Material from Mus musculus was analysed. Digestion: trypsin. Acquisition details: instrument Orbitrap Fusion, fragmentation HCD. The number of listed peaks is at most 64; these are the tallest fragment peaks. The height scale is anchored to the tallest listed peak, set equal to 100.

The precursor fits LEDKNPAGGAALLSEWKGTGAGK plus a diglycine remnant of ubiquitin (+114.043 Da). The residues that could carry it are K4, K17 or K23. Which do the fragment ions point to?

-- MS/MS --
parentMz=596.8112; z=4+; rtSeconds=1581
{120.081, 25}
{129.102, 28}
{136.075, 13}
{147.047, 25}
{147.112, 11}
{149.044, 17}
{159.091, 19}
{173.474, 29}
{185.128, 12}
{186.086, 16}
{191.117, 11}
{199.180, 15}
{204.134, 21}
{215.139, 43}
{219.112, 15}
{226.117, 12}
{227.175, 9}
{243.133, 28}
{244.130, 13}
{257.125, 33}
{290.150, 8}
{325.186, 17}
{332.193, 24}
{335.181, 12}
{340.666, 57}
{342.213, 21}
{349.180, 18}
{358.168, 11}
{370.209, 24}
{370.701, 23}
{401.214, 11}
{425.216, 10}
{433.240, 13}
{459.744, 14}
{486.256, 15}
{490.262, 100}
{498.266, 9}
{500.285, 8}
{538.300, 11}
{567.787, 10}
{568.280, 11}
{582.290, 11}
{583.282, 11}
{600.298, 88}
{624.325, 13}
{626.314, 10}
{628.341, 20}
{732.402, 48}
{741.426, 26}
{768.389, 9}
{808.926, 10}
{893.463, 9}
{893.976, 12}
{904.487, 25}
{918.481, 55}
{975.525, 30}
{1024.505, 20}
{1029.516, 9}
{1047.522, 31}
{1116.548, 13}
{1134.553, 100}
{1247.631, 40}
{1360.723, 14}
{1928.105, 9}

y2 at 204.134, y4 at 332.193 and y6 at 490.262 can be matched with the modification on K17, but not with it on K23. A fit to y7 at 732.402, y8 at 918.481 and y10 at 1134.553 is obtained with K17 and not with K4. The modification is located at K17, i.e. LEDKNPAGGAALLSEWK(+114.04)GTGAGK.

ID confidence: high
Interpreted peaks: 129.102 y1-H2O | 147.112 y1 | 159.091 imm. W | 185.128 int AL | 186.086 int AGG | 199.180 int LL-CO | 204.134 y2 | 215.139 a2 | 226.117 int PAG | 227.175 int LL | 243.133 b2 | 244.130 int DK | 257.125 int AGGA | 332.193 y4 | 340.666 b6-NH3²⁺ | 349.180 b6²⁺ | 401.214 int K(+114.04)GT | 425.216 int PAGGAA | 433.240 y5 | 459.744 y8²⁺ | 486.256 b4 | 490.262 y6 | 567.787 y10²⁺ | 582.290 b5-H2O | 600.298 b5 | 624.325 y11²⁺ | 732.402 y7 | 768.389 b7 | 808.926 y16²⁺ | 918.481 y8 | 1024.505 b11 | 1029.516 y9-H2O | 1047.522 y9 | 1116.548 y10-H2O | 1134.553 y10 | 1247.631 y11 | 1360.723 y12